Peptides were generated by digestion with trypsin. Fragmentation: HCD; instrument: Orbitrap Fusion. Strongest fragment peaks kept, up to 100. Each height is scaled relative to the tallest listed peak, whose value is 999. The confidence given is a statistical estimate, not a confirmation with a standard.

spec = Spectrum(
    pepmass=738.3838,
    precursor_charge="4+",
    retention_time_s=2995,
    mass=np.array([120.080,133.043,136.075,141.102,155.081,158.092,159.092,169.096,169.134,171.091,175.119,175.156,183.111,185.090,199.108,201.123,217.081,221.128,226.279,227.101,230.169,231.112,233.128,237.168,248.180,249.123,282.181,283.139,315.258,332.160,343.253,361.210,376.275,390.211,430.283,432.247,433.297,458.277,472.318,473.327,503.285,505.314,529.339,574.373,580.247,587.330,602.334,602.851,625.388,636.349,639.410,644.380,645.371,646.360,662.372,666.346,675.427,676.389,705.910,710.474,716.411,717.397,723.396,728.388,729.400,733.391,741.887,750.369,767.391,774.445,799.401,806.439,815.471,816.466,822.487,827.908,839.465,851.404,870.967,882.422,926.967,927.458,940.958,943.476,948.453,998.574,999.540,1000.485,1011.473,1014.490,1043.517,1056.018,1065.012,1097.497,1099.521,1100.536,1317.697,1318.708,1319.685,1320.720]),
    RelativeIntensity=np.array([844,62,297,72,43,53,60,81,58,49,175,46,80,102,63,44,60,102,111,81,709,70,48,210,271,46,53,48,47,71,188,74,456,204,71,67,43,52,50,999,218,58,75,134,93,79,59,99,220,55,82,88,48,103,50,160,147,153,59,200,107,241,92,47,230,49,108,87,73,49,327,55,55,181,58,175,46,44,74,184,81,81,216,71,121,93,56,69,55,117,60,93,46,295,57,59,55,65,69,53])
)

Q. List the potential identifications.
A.
1. (+229.16)-MAAYTDEGGK(+229.16)DGPEFTFTTPK(+229.16) (prob. 99%)

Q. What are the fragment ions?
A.
ion	m/z
F immonium	120.080
Y immonium	136.075
internal GP	155.081
internal TP	199.108
internal TD	217.081
internal FT-CO	221.128
internal PE	227.101
tag ion	230.169
internal FT-H2O	231.112
y2++	237.168
internal FT	249.123
b1+	361.210
y1+	376.275
b2+	432.247
y2+	473.327
b3+	503.285
y3+	574.373
internal GGK(+229.16)D	587.330
b4+	666.346
y4+	675.427
b10++	741.887
b5+	767.391
b11++	799.401
y5+	822.487
b12++	827.908
b6+	882.422
b14++	940.958
b7+	1011.473
b15++	1014.490
b16-H2O++	1056.018
b16++	1065.012